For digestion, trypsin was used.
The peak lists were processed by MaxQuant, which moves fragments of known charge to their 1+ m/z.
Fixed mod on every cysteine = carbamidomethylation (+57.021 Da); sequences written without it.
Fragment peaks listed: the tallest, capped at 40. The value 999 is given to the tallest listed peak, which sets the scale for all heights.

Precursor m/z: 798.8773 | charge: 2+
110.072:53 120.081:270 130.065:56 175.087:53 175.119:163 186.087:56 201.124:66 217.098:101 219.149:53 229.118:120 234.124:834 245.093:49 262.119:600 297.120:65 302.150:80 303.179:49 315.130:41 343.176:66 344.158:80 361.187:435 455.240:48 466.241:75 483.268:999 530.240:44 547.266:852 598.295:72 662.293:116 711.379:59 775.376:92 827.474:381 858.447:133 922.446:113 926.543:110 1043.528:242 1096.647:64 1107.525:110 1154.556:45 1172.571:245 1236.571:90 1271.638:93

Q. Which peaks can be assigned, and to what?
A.
| m/z | ion |
|---|---|
| 175.119 | y1 |
| 303.179 | y2 |
| 547.266 | y4 |
| 662.293 | y5 |
| 775.376 | y6 |
| 922.446 | y7 |
| 1107.525 | y9 |
| 1236.571 | y10 |
| 262.119 | b2 |
| 361.187 | b3 |
| 483.268 | y4-CH4SO |
| 530.240 | y4-NH3 |
| 598.295 | y5-CH4SO |
| 711.379 | y6-CH4SO |
| 858.447 | y7-CH4SO |
| 1043.528 | y9-CH4SO |
| 1172.571 | y10-CH4SO |
| 1271.638 | y11-CH4SO |
| 245.093 | b2-NH3 |
| 343.176 | b3-H2O |
| 344.158 | b3-NH3 |
| 234.124 | a2 |
| 186.087 | internal-GQ |
| 201.124 | internal-VE-CO |
| 229.118 | internal-VE |
| 297.120 | internal-EGQ-H2O |
| 315.130 | internal-EGQ |
| 120.081 | imm. F |

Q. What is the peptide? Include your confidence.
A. NFVEGQFLDPM[Oxidation]QR
Estimated probability: 99%